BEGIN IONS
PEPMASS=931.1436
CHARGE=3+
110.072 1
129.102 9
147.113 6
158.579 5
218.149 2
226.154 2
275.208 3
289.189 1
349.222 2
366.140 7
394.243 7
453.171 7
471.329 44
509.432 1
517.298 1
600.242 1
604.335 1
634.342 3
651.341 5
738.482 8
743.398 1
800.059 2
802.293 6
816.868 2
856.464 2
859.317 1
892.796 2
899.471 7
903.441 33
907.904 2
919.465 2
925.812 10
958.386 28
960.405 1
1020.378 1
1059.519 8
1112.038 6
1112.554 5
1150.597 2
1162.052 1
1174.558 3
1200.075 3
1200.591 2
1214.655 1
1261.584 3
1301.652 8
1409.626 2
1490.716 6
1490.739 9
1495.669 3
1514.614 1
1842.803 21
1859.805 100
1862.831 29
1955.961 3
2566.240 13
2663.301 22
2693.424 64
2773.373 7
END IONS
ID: KPPAPPSPVQSQSPSTNWS(ph)PAVPVKK
ID confidence: 75%
Alternatives: KPPAPPSPVQSQSPST(ph)NWSPAVPVKK (10%); KPPAPPSPVQSQSPS(ph)TNWSPAVPVKK (5%)
The site of the modification is ambiguous.
Measured neutral mass: 2790.409 Da
Peak assignments (best match): y1-H2O at 129.102, y1 at 147.113, b2 at 226.154, y2 at 275.208, b4 at 394.243, y4 at 471.329, b13++ at 651.341, y7 at 738.482, b15++ at 743.398, y22-H3PO4++ at 1150.597, b23-H2O++ at 1200.591, b12 at 1214.655, y13 at 1490.739, b19-H3PO4 at 1955.961, y24 at 2566.240, y25 at 2663.301

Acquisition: Origin (species): Homo sapiens. Conditions of this sample: strain: HCT116; material: cells; treatment: DSP crosslinking; extract: immunoprecipitation, on-bead tryptic digest. Digested with trypsin. Measured on Q Exactive Plus. Fragments with a clear isotope pattern were recalculated as singly charged ions.